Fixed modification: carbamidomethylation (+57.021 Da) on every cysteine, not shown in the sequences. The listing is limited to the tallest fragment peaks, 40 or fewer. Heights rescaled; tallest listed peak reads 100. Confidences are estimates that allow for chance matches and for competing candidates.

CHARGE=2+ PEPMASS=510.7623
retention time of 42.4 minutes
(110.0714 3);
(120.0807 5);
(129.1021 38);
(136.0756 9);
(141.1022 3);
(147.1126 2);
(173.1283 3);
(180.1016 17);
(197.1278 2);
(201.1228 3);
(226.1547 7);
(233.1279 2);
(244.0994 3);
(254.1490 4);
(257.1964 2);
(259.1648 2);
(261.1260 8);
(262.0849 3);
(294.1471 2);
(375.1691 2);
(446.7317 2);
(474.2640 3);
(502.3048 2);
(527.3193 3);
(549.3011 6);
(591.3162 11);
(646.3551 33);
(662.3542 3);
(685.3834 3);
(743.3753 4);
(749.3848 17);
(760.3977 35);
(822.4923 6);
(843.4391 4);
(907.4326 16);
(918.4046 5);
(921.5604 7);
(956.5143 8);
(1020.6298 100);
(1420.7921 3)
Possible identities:
* IM(+15.99)NPPFGTK, 99%
Formula: C46H73N11O13S
Error: -0.9 ppm
Backbone bonds with an ion: 5 of 8
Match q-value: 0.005
Protein: rRNA N(6)-adenosine-methyltransferase METTL5 (METTL5, Q9NRN9)
Taxon: Homo sapiens
Observed mass: 1019.510 Da
What each peak is: y1-H2O 129.10, y7 760.40, y6 646.36, y8 907.43, b2 261.13, y5 549.30, imm. F 120.08, y8-CH4SO 843.44, y7-NH3 743.38, b3 375.17, y1 147.11, b2-CH4SO 197.13

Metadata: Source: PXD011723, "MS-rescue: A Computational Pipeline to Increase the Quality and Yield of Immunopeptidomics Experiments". The biological material was derived from Homo sapiens. The sample: strain: Jurkat; material: cells; health: T-cell acute lymphoblastic leukemia; treatment: lysis with sodium deoxycholate; dose: 0.25% (w/v); extract: HLA class I immunoprecipitation (W6/32); fraction: pooled odd fractions. No protease digestion was performed before the peptides were measured. These spectra were measured on Orbitrap Fusion Lumos.